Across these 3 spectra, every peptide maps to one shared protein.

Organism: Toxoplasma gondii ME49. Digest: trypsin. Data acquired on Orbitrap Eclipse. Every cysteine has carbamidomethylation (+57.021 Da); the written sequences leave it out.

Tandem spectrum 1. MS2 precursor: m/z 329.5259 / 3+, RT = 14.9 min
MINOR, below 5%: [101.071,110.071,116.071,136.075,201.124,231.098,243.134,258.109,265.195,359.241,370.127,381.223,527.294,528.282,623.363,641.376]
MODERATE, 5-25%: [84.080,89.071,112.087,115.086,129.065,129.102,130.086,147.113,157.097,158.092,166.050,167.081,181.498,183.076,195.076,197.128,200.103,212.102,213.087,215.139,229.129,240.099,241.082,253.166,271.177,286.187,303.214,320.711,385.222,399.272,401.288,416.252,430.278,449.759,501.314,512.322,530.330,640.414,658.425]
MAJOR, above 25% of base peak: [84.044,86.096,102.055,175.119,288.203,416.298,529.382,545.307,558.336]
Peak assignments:
84.044  imm(E-H2O)
84.080  imm(K-NH3)
86.096  imm(L/I)
101.071  imm(Q)
102.055  imm(E)
112.087  imm(R-NH3)
129.102  y1-H2O
130.086  y1-NH3
147.113  y1
183.076  b2-NH3
200.103  b2
265.195  y4(2+)
286.187  y2-NH3
303.214  y2
320.711  y5-H2O(2+)
399.272  y3-NH3
416.298  y3
449.759  y7-NH3(2+)
512.322  int(ELLR)
529.382  y4
640.414  y5-H2O
658.425  y5
Hits:
- AQEELLRK, 99%

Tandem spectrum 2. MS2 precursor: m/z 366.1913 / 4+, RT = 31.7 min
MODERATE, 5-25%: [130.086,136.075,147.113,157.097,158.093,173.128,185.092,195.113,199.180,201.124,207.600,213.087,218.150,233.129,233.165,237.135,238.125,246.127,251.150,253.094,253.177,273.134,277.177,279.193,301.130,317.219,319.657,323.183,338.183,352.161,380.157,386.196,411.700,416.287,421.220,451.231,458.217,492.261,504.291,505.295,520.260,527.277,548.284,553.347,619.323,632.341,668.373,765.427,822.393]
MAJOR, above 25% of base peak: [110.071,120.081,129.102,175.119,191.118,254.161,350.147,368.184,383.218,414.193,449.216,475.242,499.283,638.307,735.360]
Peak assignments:
110.071  imm(H)
136.075  imm(Y)
158.093  y1-NH3
175.119  y1
207.600  b3(2+)
237.135  b2-NH3
238.125  y3(2+)
254.161  b2
319.657  y4(2+)
338.183  y2
368.184  y5(2+)
386.196  a3
411.700  y6(2+)
414.193  b3
458.217  y3-NH3
475.242  y3
499.283  a4
527.277  b4
638.307  y4
735.360  y5
822.393  y6
Hits:
- RPCLISPYHYR, 99%

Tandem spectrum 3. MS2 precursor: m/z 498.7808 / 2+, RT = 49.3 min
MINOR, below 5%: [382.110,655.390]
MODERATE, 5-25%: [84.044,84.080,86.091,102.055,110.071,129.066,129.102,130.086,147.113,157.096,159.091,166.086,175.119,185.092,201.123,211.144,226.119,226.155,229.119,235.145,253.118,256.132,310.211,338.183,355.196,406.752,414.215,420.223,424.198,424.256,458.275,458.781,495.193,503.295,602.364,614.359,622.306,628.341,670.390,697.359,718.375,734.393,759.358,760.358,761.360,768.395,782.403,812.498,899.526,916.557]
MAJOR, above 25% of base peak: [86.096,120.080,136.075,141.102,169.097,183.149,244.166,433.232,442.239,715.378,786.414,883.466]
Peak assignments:
84.080  imm(K-NH3)
86.096  imm(L/I)
129.102  y1-H2O
130.086  y1-NH3
141.102  int(PA-CO)
147.113  y1
159.091  imm(W)
169.097  int(PA)
183.149  a2
211.144  b2
226.155  y2-H2O
244.166  y2
256.132  int(PAS)
424.256  y4-H2O
433.232  y8-H2O(2+)
442.239  y8(2+)
628.341  y5
715.378  y6
786.414  y7
883.466  y8
Hits:
- LPASWPTPK, 99%

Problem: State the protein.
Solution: Rhoptry protein, putative (TGME49_315210, S8G2G8).

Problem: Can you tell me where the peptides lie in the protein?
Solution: LPASWPTPK (224-232), RPCLISPYHYR (672-682), AQEELLRK (795-802).

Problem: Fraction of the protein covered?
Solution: Sequence coverage: 28/1010 residues, 3%.